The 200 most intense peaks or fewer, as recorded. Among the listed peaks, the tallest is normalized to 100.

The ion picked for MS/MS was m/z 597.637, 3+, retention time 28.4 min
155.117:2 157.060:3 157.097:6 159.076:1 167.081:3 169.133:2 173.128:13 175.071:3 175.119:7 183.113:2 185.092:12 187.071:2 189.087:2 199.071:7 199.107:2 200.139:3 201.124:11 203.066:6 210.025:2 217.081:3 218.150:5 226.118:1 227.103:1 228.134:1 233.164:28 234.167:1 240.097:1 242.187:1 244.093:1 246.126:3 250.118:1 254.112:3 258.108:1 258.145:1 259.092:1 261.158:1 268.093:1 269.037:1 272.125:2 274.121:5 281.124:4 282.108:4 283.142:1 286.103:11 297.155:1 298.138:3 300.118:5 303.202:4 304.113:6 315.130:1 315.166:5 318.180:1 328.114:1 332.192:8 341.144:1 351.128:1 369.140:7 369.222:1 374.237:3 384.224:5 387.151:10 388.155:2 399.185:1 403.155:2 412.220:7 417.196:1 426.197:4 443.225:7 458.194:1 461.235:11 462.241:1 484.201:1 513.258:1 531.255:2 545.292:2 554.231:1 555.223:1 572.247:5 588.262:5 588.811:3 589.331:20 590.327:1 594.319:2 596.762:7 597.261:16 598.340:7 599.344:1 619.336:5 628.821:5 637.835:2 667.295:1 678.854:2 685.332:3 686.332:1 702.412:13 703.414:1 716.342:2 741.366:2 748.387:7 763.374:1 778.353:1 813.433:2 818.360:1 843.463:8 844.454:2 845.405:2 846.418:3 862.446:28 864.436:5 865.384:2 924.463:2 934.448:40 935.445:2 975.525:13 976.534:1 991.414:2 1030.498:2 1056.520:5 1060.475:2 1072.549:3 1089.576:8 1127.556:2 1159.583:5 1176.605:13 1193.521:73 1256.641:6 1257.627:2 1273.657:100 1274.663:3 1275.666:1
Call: ISDTTPSNLC(+57.02)IKENAK
Conf.: confident
Elemental formula: C74H127N21O28S | Cleavages seen: 12 of 15 | Residues the ladder does not order: I1-S2, D3-T4, A15-K16
Ion assignments: 1273.657: y11; 862.446: y7; 589.331: y5; 975.525: y8; 1176.605: y10; 702.412: y6; 173.128: a2; 185.092: int(PS); 286.103: int(SDT-H2O); 461.235: y4; 201.124: b2; 1089.576: y9; 332.192: y3; 412.220: int(PSNL); 443.225: y4-H2O; 199.071: int(DT-H2O); 304.113: int(SDT); 203.066: int(SD); 1256.641: y11-NH3; 157.097: int(PS-CO); 218.150: y2; 1159.583: y10-NH3; 628.821: y11-NH3^2; 572.247: int(PSNLC(+57.02)); 315.166: y3-NH3; 274.121: int(LC(+57.02)); 217.081: int(DT); 246.126: int(LC(+57.02)-CO); 298.138: b3-H2O; 1274.663: y11 13C; 175.071: int(SD-CO); 167.081: int(PS-H2O); 200.139: y2-H2O; 588.811: y10^2; 685.332: int(PSNLC(+57.02)I); 1072.549: y9-NH3; 189.087: int(DT-CO); 199.107: int(TP); 183.113: b2-H2O; 678.854: y12-H2O^2; 545.292: y9^2; 258.145: int(KE); 315.130: int(ENA); 417.196: b4; 462.241: y4 13C; 976.534: y8 13C; 228.134: int(NL); 399.185: b4-H2O; 1275.666: y11 13C2; 242.187: int(IK); 244.093: int(EN); 686.332: int(PSNLC(+57.02)I) 13C; 703.414: y6 13C

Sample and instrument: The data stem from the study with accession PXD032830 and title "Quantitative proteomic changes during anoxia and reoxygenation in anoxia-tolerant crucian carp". Sample conditions: organism: Carassius carassius. Digestion: trypsin. Recorded on Q Exactive.